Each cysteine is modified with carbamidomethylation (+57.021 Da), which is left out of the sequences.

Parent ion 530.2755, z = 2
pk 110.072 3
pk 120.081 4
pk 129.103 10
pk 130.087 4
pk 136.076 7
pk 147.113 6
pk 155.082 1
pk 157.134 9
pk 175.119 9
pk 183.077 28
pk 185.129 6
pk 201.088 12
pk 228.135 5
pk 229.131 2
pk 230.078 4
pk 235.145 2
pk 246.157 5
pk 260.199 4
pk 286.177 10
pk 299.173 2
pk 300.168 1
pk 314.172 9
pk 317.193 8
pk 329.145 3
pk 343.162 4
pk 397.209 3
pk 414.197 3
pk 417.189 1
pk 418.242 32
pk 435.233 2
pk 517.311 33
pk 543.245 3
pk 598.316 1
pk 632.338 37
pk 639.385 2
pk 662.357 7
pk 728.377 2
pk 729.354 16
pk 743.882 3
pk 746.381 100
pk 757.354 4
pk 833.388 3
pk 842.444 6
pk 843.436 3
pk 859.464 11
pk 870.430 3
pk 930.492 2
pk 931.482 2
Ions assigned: {"175.119": "y1 +R", "246.157": "y2 +A", "317.193": "y3 +A", "418.242": "y4 +T", "517.311": "y5 +V", "632.338": "y6 +D", "746.381": "y7 +N", "859.464": "y8 +L", "201.088": "b2 +(+42.01)-SA", "314.172": "b3 +L", "543.245": "b5 +ND", "229.131": "y2-NH3", "300.168": "y3-NH3", "728.377": "y7-H2O", "729.354": "y7-NH3", "842.444": "y8-NH3", "183.077": "b2-H2O", "286.177": "a3", "157.134": "internal AL-CO", "185.129": "internal AL", "228.135": "internal LN", "230.078": "internal ND", "299.173": "internal ALN", "329.145": "internal NDV", "343.162": "internal LND", "414.197": "internal ALND"}
Interpretation: (+42.01)-SALNDVTAAR
Reliability: 0.99
Formula: C43H74N14O17; Calculated mass: 1058.5356 Da; Share of listed intensity explained: 83%; Protein's organism: Homo sapiens; Residues the ladder does not order: S1-A2

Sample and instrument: In terms of species, the sample is from Homo sapiens. Digest: trypsin. Which fragmentation method? HCD.